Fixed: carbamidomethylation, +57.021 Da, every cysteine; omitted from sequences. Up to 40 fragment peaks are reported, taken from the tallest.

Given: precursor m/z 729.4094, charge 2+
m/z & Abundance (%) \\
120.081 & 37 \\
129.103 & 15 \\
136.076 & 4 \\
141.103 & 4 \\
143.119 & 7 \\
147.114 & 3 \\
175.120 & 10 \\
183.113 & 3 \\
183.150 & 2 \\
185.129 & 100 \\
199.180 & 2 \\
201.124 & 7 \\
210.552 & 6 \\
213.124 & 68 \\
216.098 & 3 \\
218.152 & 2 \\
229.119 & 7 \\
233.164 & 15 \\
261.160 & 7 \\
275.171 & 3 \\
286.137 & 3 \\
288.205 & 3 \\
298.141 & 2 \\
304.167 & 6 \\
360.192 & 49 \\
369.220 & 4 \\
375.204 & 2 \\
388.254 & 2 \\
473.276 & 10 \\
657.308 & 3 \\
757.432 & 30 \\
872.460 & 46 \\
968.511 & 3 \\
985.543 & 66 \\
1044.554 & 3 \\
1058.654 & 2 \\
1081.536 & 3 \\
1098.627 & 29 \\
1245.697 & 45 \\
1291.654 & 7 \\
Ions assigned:
- 175.120: y1 +R
- 288.205: y2 +L
- 757.432: y6
- 872.460: y7 +D
- 985.543: y8 +I
- 1098.627: y9 +I
- 1245.697: y10 +F
- 213.124: b2 +[Delta:H(2)C(2)]-SV
- 360.192: b3 +F
- 473.276: b4 +I
- 968.511: y8-NH3
- 185.129: a2
- 201.124: int ID-CO
- 229.119: int ID
- 233.164: int FI-CO
- 261.160: int FI
- 120.081: immonium F
Possible identities: {"[Delta:H(2)C(2)]-SVFIIDNNQILR": "75%"}
Neutral mass: 1456.804 Da

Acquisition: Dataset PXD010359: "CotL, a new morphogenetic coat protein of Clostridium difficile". Species: Clostridioides difficile 630. Conditions of this sample: strain: 630; material: spores; extract: total spore proteins, urea 8 M. The digest was prepared with trypsin. Spectra were acquired by HCD fragmentation; the instrument was Q Exactive HF.